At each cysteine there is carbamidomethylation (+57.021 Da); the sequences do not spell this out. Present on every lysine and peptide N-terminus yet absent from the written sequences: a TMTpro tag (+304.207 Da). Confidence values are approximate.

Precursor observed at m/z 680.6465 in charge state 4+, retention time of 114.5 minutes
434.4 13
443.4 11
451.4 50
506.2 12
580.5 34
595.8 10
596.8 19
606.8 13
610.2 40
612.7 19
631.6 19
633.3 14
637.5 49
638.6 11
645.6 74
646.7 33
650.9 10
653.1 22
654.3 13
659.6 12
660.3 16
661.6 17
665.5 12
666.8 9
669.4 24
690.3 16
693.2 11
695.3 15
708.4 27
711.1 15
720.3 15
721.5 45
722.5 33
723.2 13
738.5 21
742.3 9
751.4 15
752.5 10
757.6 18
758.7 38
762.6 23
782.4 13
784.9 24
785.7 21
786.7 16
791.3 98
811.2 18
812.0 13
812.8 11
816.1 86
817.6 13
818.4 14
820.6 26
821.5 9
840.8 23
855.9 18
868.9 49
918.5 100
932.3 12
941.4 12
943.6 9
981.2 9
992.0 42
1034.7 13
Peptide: INIPPPSVNRTEIVFTGEK (99%)
Chemical formula: C111[13C]14H205N27[15N]4O35
Cleavages seen: 8 of 18
From protein: Vigilin (HDLBP, Q00341)
Residues: 256-274
Organism: Homo sapiens
Precursor neutral mass: 2718.557 Da
Assigned peaks:
434.4 y1-NH3
451.4 y1
580.5 y2
610.2 b9-H2O++
637.5 y3
638.6 y3 isotope
645.6 b3
646.7 b3 isotope
721.5 y4-NH3
738.5 y4
868.9 b13++
918.5 b14++
941.4 y14++
992.0 b15++

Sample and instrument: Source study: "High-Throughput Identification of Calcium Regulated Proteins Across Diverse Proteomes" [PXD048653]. Source organism: Homo sapiens. Protein digestion was performed with trypsin. These are CID spectra acquired on Orbitrap Eclipse. MS2 resolution: low (0.5 m/z tolerance).